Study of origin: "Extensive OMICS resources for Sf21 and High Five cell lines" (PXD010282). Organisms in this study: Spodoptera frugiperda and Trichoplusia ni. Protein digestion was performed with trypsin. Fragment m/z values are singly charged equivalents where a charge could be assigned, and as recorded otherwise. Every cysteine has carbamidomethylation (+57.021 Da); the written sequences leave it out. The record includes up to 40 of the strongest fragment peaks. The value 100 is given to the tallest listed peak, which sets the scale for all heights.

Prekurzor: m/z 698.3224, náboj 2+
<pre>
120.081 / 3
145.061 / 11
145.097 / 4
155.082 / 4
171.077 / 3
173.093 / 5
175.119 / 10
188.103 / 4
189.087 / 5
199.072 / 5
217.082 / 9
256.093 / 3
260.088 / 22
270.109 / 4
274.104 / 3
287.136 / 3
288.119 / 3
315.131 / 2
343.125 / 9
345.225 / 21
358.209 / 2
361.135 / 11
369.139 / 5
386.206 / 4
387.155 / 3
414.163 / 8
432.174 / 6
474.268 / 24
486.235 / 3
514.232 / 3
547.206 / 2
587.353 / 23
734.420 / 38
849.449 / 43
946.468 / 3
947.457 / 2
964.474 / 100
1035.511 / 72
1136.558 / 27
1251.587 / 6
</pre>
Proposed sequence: SGDTAN[Deamidated]DFIEGLR, probability 99%
Elemental formula: C58H90N16O24
Calculated mass: 1394.6314 Da
Precursor mass error: -0.8 ppm
Intensity explained: 93%
Ion assignments: 120.081 = imm(F), 145.061 = b2, 145.097 = int TA-CO, 155.082 = int TA-H2O, 173.093 = int TA, 175.119 = y1, 189.087 = int DT-CO, 199.072 = int DT-H2O, 217.082 = int DT, 256.093 = int GDT-H2O, 260.088 = b3, 270.109 = int DTA-H2O, 274.104 = int GDT, 288.119 = int DTA, 343.125 = b4-H2O, 345.225 = y3, 361.135 = b4, 414.163 = b5-H2O, 432.174 = b5, 474.268 = y4, 587.353 = y5, 734.420 = y6, 849.449 = y7, 946.468 = y8-H2O, 947.457 = y8-NH3, 964.474 = y8, 1035.511 = y9, 1136.558 = y10, 1251.587 = y11